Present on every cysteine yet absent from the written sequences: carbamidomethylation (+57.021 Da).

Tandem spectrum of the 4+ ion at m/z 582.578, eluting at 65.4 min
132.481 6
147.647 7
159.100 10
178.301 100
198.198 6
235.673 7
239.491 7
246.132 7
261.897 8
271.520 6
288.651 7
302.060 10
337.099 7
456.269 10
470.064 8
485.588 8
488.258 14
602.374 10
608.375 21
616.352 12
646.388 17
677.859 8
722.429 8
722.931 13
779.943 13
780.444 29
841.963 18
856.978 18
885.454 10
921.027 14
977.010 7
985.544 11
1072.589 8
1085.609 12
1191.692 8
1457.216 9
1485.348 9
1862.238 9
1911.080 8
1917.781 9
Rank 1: VAQTTKKVTQLDLDGPKELSR
Match confidence: very strong
Modified residues: none
Formula: C100H175N29O34
Theoretical neutral mass: 2326.2856 Da
Share of listed intensity explained: 41%
Bonds covered: 10 of 20
Source protein: 28 kDa heat- and acid-stable phosphoprotein (PDAP1, Q13442)
Taxon: Homo sapiens
Precursor neutral mass: 2326.283 Da
Residues whose order the peaks leave open: V1-K6, K7-T9, Q10-L11, D12-L13, G15-P16
Interpreted peaks: z1 (159.100), z2 (246.132), z4 (488.258), c11++ (608.375), z5 (616.352), c6 (646.388), z12++ (677.859), c13++ (722.429), c13++ 13C (722.931), c14++ (779.943), z15++ (841.963), c16++ (856.978), z8 (885.454), c17++ (921.027), c18++ (985.544), c20++ (1085.609)

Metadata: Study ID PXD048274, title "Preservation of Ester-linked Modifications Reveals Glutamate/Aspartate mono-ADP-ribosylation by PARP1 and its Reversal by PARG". In terms of species, the sample is from Homo sapiens. The study develops sample preparation that preserves labile ester-linked modifications to detect aspartate/glutamate mono-ADP-ribosylation by PARP1 and its removal by PARG. These runs are mono-ADP-ribose peptide enrichments (AbD43647 antibody) from H2O2-treated HPF1 knockout U2OS cells, prepared as whole cell lysate or nuclear soluble fraction and acquired with HCD- or ETD-based methods. Sample conditions: strain: U2OS; material: cells; genotype: HPF1 knockout; treatment: hydrogen peroxide; dose: 2 mM; time: 10 min; extract: nuclear soluble fraction, mono-ADP-ribose peptide enrichment. Digested with trypsin. Acquisition: ETD on Orbitrap Fusion Lumos.